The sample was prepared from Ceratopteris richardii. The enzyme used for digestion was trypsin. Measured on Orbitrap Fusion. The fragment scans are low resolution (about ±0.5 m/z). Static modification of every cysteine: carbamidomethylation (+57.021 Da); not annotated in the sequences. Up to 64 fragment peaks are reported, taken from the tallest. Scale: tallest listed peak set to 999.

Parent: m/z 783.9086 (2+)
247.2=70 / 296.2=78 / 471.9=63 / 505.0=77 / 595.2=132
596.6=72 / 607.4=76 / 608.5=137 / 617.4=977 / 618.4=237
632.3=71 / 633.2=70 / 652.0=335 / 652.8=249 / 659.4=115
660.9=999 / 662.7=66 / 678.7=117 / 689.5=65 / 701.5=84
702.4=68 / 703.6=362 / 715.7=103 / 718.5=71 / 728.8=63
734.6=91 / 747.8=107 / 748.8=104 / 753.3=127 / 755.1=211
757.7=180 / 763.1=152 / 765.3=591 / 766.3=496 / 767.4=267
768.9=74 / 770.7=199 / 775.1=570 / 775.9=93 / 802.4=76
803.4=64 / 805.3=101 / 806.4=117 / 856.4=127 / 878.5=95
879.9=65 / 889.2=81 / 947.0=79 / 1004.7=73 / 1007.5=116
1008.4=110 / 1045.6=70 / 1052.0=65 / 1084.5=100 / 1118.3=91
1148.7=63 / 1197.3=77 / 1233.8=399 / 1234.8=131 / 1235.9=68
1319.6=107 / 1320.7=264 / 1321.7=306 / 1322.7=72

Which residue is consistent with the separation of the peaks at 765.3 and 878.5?
The separation is 113.2, consistent with leucine or isoleucine (L/I) at residue mass 113.1.

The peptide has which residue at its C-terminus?
Lysine [K].

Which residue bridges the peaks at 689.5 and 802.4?
That is a gap of 112.9, so it matches leucine or isoleucine (L/I) (residue mass 113.1).

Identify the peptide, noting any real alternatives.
{"VFSPEEISAM(ox)VLTK": "99%"}

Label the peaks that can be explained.
y5 607.4
y6 678.7
y7 765.3
y8 878.5
y9 1007.5
y11 1233.8
y11++ 617.4
y12 1320.7
y12++ 660.9
y13++ 734.6
b2 247.2
b6 689.5
b7 802.4
b12 1319.6
y11-H2O++ 608.5
y12-H2O++ 652.0
prec-H2O++ 775.1
y11 13C 1234.8

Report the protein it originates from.
Luminal-binding protein 5 (KP509_32G054900, A0A8T2QVH8), residues 161 to 174; it is shared, with other genes numbering 1.

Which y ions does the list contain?
y5, y6, y7, y8, y9, y11, y12 and y13.

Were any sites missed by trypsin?
No missed cleavages.

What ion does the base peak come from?
The ion observed at m/z 660.9 is y12++. It represents the last 12 residues (SPEEISAMVLTK), charge 2+.